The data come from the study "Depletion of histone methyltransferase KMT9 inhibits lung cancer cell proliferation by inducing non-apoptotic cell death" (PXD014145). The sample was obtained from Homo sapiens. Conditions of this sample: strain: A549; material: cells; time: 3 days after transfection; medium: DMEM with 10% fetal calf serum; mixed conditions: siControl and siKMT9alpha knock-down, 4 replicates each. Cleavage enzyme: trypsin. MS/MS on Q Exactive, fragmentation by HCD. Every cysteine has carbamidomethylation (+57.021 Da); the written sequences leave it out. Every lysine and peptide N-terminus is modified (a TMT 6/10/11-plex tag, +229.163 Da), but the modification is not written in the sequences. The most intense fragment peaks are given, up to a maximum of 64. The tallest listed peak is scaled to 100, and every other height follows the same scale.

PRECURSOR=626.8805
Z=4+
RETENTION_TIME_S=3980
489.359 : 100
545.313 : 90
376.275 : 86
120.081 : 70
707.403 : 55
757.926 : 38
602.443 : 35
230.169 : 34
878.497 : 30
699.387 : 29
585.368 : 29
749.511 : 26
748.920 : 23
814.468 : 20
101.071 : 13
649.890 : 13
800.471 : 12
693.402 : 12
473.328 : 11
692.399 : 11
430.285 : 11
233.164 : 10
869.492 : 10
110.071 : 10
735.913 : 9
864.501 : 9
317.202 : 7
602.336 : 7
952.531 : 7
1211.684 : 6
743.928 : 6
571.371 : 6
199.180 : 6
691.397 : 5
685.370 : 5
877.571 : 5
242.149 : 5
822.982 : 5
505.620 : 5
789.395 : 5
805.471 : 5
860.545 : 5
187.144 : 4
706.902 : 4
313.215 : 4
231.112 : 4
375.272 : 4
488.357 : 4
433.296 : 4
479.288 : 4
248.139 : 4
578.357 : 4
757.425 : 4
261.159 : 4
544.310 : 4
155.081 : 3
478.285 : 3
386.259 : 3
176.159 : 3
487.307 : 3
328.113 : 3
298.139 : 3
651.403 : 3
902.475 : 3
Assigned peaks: 376.275 is y1 +K | 489.359 is y2 +I | 602.443 is y3 +L | 749.511 is y4 +F | 877.571 is y5 +Q | 317.202 is b1 +S | 430.285 is b2 +I | 545.313 is b3 +D | 699.387 is b5 +PG | 585.368 is b7++ +LK | 649.890 is b8++ +E | 707.403 is b9++ +D | 757.926 is b10++ +T | 814.468 is b11++ +L | 878.497 is b12++ +Q | 860.545 is y5-NH3 | 748.920 is b10-H2O++ | 869.492 is b12-H2O++ | 155.081 is internal PG | 233.164 is internal FL-CO | 242.149 is internal LQ | 261.159 is internal FL | 487.307 is internal KE | 602.336 is internal KED | 101.071 is immonium Q | 120.081 is immonium F | 230.169 is intact tag
Sequence: SIDPGLKEDTLQFLIK
Match probability: 0.99
Runners-up: none
Formula: C107[13C]12H197N22[15N]3O32
Calculated monoisotopic mass: 2503.4870 Da
Matched intensity: 79%
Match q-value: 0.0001
Protein: Condensin complex subunit 1 (NCAPD2, Q15021)
Protein positions: 72-87
Measured neutral mass: 2503.493 Da
Order taken from the database: P4-G5, L6-K7